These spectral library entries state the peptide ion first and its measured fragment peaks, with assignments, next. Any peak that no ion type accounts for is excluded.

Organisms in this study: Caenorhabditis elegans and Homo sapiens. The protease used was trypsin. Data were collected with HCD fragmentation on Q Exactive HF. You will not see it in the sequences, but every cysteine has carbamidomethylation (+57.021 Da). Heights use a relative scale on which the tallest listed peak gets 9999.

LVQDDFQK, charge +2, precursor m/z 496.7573
<peaks>
72.081(2927) immonium V
84.045(712) immonium Q-NH3
84.081(595) immonium K-NH3
86.097(8778) immonium L/I
101.071(1882) immonium Q
120.081(2444) immonium F
129.102(1169) y(1)-H2O
130.086(679) y(1)-NH3
147.113(1061) y(1)
185.165(9999) a(2)
200.139(147) VQ-CO internal
213.160(1471) b(2)
228.134(475) VQ internal
235.107(325) DF-CO internal
244.093(278) QD internal
257.161(465) y(2)-H2O
258.145(1442) y(2)-NH3
263.101(247) DF internal
275.172(1079) y(2)
276.134(550) FQ internal
359.121(928) QDD internal
378.130(324) DDF internal
381.673(452) y(6)-H2O++
382.166(166) y(6)-NH3++
422.237(914) y(3)
506.189(414) QDDF internal
537.268(926) y(4)
652.292(1354) y(5)
762.341(961) y(6)-H2O
763.329(1899) y(6)-NH3
780.352(1588) y(6)
879.417(507) y(7)
</peaks>
Assignment confidence: 0.99

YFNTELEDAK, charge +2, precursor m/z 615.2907
<peaks>
86.097(4311) immonium L/I
87.056(301) immonium N
102.055(1022) immonium E
120.081(4480) immonium F
129.102(1838) y(1)-H2O
130.086(1148) y(1)-NH3
136.076(9999) immonium Y
147.113(2058) y(1)
159.077(242) DA-CO internal
187.072(268) DA internal
200.140(243) y(2)-H2O
201.123(959) y(2)-NH3
203.103(218) TE-CO internal
213.087(380) TE-H2O internal
215.139(618) EL-CO internal
216.100(1318) NT internal
218.150(1538) y(2)
231.097(465) TE internal
243.134(382) EL internal
283.144(5151) a(2)
311.139(951) b(2)
333.178(845) y(3)
345.141(431) NTE internal
358.161(359) LED internal
462.218(791) y(4)
575.304(971) y(5)
686.338(230) y(6)-H2O
704.348(492) y(6)
805.394(707) y(7)
879.378(625) b(7)-H2O
901.427(214) y(8)-H2O
902.413(591) y(8)-NH3
919.441(1525) y(8)
1066.507(540) y(9)
</peaks>
Assignment confidence: 0.99

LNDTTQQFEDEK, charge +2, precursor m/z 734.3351
<peaks>
101.071(3053) immonium Q
102.056(2449) immonium E
120.081(2291) immonium F
129.102(7648) y(1)-H2O
130.086(3689) y(1)-NH3
147.113(9392) y(1)
189.087(1208) DT-CO internal
200.139(2728) a(2)
202.083(2207) ND-CO internal
211.108(5366) b(2)-NH3
217.082(2982) DT internal
228.134(9999) b(2)
230.077(4555) ND internal
230.112(2495) TQ internal
245.077(1659) ED internal
257.124(1897) QQ internal
258.145(5754) y(2)-H2O
276.156(7702) y(2)
277.119(1291) FE internal
313.114(1879) NDT-H2O internal
326.134(2847) b(3)-NH3
331.125(1990) NDT internal
343.161(5084) b(3)
358.172(1352) TQQ internal
391.182(5601) y(3)
426.198(1178) b(4)-H2O
427.183(1289) b(4)-NH3
444.209(1472) b(4)
502.209(1819) y(4)-H2O
520.223(4861) y(4)
667.293(9157) y(5)
777.334(2361) y(6)-H2O
778.327(3707) y(6)-NH3
795.350(5009) y(6)
905.406(1959) y(7)-H2O
906.388(4455) y(7)-NH3
923.410(3505) y(7)
1024.457(7390) y(8)
1125.507(4762) y(9)
1240.534(6421) y(10)
1354.575(2471) y(11)
</peaks>
Assignment confidence: 0.99

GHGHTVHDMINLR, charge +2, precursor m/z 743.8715
<peaks>
110.072(9999) immonium H
112.087(848) immonium R-NH3
158.093(1238) y(1)-NH3
167.093(2547) a(2)
175.119(7175) y(1)
195.087(7933) b(2)
234.099(1105) b(3)-H2O
252.109(2827) b(3)
271.177(849) y(2)-NH3
278.124(1431) GHT-H2O internal
296.135(1668) GHT internal
361.171(1772) a(4)
389.168(1949) b(4)
472.207(1193) b(5)-H2O
490.214(1535) b(5)
571.279(1014) b(6)-H2O
618.321(2150) y(10)++
629.345(1002) y(5)-NH3
637.825(1459) y(11)-H2O++
646.374(5246) y(5)
646.831(3147) y(11)++
726.349(7037) b(7)
734.862(2132) precursor-H2O++
761.397(2773) y(6)
898.462(6635) y(7)
997.529(4631) y(8)
1098.573(4712) y(9)
1217.628(1228) y(10)-H2O
1235.623(1884) y(10)
1292.651(2356) y(11)
</peaks>
Assignment confidence: 0.99

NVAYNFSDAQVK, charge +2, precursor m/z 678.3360
<peaks>
101.071(842) immonium Q
120.081(1633) immonium F
129.102(2489) y(1)-H2O
130.086(1532) y(1)-NH3
136.076(3227) immonium Y
147.113(3237) y(1)
186.124(9999) a(2)
197.092(876) b(2)-NH3
214.119(6108) b(2)
246.181(938) y(2)
257.161(331) a(3)
267.145(444) b(3)-H2O
268.129(515) b(3)-NH3
285.156(2768) b(3)
315.131(335) DAQ internal
349.150(591) AYN internal
357.213(392) y(3)-NH3
374.239(569) y(3)
402.163(509) SDAQ internal
445.278(1409) y(4)
647.340(1465) y(6)
794.403(1149) y(7)
908.448(1565) y(8)
1071.520(1407) y(9)
1142.549(2095) y(10)
</peaks>
Assignment confidence: 0.99

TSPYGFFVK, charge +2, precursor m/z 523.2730
<peaks>
74.061(1523) a(1)
84.081(4133) immonium K-NH3
120.081(9999) immonium F
129.102(4697) y(1)-H2O
130.087(3684) y(1)-NH3
136.076(4332) immonium Y
147.113(5467) y(1)
161.092(4179) a(2)
171.076(480) b(2)-H2O
189.087(2034) b(2)
246.181(879) y(2)
258.145(410) a(3)
318.145(845) PYG internal
368.159(452) YGF internal
393.249(496) y(3)
429.232(1997) y(7)++
465.215(698) PYGF internal
597.340(1951) y(5)
612.281(598) PYGFF internal
760.405(1742) y(6)
857.463(921) y(7)
</peaks>
Assignment confidence: 0.99